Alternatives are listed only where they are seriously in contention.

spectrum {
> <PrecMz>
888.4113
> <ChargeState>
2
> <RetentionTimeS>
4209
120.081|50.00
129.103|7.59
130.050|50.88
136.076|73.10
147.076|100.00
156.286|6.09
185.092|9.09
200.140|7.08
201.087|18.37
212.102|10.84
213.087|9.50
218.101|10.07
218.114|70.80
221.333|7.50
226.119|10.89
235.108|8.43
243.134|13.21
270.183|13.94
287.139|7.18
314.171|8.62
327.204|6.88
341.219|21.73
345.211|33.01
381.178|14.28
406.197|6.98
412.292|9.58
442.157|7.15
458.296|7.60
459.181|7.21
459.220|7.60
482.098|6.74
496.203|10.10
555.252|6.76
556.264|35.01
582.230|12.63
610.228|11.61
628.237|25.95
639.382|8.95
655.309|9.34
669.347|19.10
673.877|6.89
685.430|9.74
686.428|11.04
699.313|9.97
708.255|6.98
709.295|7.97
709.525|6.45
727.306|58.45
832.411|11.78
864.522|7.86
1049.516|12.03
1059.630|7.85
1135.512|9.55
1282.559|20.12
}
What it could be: {"DGPDGWVPESIEIYAQ": "90%"}
Modifications: none
Cleavages seen: 7 of 15
Order not fixed by the main ion series: D1-G5, P8-E12
Peak assignments: 130.050 y1-17, 136.076 Y immonium, 147.076 y1, 185.092 internal PD-28, 201.087 y2-17, 213.087 internal PD, 218.114 y2, 235.108 internal YA, 243.134 internal IE, 381.178 y3, 406.197 internal EIY, 442.157 b5, 555.252 internal PDGWV, 556.264 internal PESIE, 610.228 b6-18, 628.237 b6, 669.347 internal PESIEI, 699.313 a7, 709.295 b7-18, 727.306 b7, 1049.516 y9, 1135.512 b11-18, 1282.559 b12

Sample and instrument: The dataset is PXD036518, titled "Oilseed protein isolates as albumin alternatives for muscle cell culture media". Sample details: organism: Brassica napus; material: rapeseed protein isolate; extract: alkaline extraction, acid precipitation, soluble at pH 7.2, ultrafiltration 3 kDa. Protein cleavage by trypsin. Instrument: Orbitrap Exploris 480 (fragmentation by HCD).